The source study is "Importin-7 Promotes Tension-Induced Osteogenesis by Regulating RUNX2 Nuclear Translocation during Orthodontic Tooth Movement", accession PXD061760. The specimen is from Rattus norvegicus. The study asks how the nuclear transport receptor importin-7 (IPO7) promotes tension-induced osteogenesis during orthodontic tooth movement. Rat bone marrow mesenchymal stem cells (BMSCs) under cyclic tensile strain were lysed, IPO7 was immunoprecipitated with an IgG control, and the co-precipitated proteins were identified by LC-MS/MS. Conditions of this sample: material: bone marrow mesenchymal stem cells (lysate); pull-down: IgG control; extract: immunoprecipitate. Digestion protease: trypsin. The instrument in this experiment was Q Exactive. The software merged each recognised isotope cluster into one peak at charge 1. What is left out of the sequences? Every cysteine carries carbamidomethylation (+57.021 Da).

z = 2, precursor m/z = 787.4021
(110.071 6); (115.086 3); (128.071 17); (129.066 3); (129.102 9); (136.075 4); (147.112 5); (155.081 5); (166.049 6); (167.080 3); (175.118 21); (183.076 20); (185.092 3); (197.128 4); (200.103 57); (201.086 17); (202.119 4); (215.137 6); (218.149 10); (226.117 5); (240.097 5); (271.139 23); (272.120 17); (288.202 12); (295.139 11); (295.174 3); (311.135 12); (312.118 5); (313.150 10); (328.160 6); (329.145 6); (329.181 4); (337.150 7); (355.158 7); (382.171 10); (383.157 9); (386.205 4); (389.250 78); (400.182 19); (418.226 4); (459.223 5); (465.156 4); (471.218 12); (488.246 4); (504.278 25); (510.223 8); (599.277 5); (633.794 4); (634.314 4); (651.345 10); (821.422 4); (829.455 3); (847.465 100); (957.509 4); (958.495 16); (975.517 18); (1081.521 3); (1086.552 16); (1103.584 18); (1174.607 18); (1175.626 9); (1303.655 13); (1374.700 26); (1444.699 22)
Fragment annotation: 175.118 is y1 +R | 288.202 is y2 +L | 389.250 is y3 +T | 504.278 is y4 +N(+0.98) | 651.345 is y5 +F | 847.465 is y7 +PV | 975.517 is y8 +Q | 1103.584 is y9 +Q | 1303.655 is y11 +EA | 1374.700 is y12 +A | 200.103 is b2 +AQ | 271.139 is b3 +A | 400.182 is b4 +E | 471.218 is b5 +A | 599.277 is b6 +Q | 634.314 is y5-NH3 | 829.455 is y7-H2O | 957.509 is y8-H2O | 958.495 is y8-NH3 | 1086.552 is y9-NH3 | 183.076 is b2-NH3 | 382.171 is b4-H2O | 383.157 is b4-NH3 | 197.128 is PV internal | 201.086 is AE internal | 215.137 is TL internal | 226.117 is QP internal | 311.135 is QAE-H2O internal | 328.160 is AQQ internal | 329.145 is QAE internal | 459.223 is PVFN(+0.98) internal
Matches:
- AQAEAQQPVFN(+0.98)TLR (confidence 0.99)
Elemental formula: C68H108N20O23
Precursor error: +0.0 ppm
Matched intensity: 71%
Measured neutral mass: 1572.790 Da